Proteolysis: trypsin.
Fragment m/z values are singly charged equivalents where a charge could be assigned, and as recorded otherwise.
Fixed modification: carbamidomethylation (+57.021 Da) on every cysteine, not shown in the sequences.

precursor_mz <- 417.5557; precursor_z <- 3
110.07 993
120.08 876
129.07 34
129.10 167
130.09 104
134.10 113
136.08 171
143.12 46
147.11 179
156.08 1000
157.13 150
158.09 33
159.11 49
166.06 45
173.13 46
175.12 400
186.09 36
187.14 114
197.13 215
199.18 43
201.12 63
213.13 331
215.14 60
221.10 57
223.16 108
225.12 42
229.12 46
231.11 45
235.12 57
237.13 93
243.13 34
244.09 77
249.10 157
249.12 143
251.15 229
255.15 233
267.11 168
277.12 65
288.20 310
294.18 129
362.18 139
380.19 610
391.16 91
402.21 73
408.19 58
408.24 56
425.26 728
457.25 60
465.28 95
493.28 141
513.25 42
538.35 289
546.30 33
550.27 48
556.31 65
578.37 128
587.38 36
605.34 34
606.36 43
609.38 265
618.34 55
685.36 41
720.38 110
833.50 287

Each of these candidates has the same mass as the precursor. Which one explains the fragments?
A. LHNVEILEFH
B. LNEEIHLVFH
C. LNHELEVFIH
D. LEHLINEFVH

Candidate D: LEHLINEFVH. Match counts for b and y ions: 2 for A, 2 for B, 1 for C and 7 for D.

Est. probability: 99%
Annotation: 110.07 [imm(H)] | 120.08 [imm(F)] | 156.08 [y1] | 215.14 [a2] | 225.12 [b2-H2O] | 237.13 [y2-H2O] | 243.13 [b2] | 255.15 [y2] | 362.18 [b3-H2O] | 380.19 [b3] | 391.16 [internal-NEF] | 402.21 [y3] | 465.28 [a4] | 493.28 [b4] | 513.25 [y4-H2O] | 578.37 [a5] | 606.36 [b5]